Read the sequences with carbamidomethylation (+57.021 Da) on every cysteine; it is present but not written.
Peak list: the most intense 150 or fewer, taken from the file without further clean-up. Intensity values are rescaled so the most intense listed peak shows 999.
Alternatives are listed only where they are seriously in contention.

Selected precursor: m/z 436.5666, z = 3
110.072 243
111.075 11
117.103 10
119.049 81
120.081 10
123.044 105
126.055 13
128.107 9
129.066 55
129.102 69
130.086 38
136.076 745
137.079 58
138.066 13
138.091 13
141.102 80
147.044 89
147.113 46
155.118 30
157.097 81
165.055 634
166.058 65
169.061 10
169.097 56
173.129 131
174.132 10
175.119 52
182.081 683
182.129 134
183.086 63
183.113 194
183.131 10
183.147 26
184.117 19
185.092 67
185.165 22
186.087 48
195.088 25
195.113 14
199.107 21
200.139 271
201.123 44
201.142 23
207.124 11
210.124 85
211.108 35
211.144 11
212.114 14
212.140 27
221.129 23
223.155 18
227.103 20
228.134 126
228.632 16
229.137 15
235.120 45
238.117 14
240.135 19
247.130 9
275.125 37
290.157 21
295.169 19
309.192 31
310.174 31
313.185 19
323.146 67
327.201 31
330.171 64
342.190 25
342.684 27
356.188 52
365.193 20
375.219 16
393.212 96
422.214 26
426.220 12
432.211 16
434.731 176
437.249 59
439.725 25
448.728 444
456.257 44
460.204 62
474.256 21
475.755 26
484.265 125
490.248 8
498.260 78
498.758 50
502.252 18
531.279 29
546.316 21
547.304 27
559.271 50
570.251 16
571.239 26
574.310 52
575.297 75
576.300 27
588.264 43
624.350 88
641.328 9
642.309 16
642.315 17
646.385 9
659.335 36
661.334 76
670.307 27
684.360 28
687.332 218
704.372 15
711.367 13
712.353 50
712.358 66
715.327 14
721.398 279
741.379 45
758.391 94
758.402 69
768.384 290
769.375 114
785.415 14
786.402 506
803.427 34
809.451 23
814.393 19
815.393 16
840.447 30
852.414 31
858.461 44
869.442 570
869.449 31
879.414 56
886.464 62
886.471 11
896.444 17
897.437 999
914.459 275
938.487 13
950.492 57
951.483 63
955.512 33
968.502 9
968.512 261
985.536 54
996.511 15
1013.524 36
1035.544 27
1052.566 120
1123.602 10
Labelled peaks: immonium H = 110.072, immonium H M+1 = 111.075, a(2) = 157.097, y(1) = 175.119, b(2) = 185.092, a(3) = 228.134, y(4)²⁺ = 228.632, a(3) M+1 = 229.137, b(3)-H2O = 238.117, y(4) = 456.257, y(6) = 624.350, y(7)-NH3 = 704.372, y(7) = 721.398, y(8)-H2O = 840.447, y(8) = 858.461, y(9)-NH3 = 938.487, y(9) = 955.512, y(10)-NH3 = 1035.544, y(10) = 1052.566, y(11) = 1123.602
First choice: SPAPPHPPAPPSR (very likely)
Calculated mass: 1306.6782 Da | Mass error: -0.2 ppm | Cleavages seen: 8 of 12 | Order taken from the database: S1-P2, P8-A9, P10-S12

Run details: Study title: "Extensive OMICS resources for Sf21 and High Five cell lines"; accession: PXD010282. The study's record names Spodoptera frugiperda and Trichoplusia ni. The sample: strain: Sf21; material: cells; extract: tryptic peptides, high pH reversed-phase prefractionated; method: MaxQuant Andromeda peak list, HCD FTMS. The proteins had been digested by trypsin. Processing: isotope clusters collapsed and converted to charge 1; other peaks left as measured.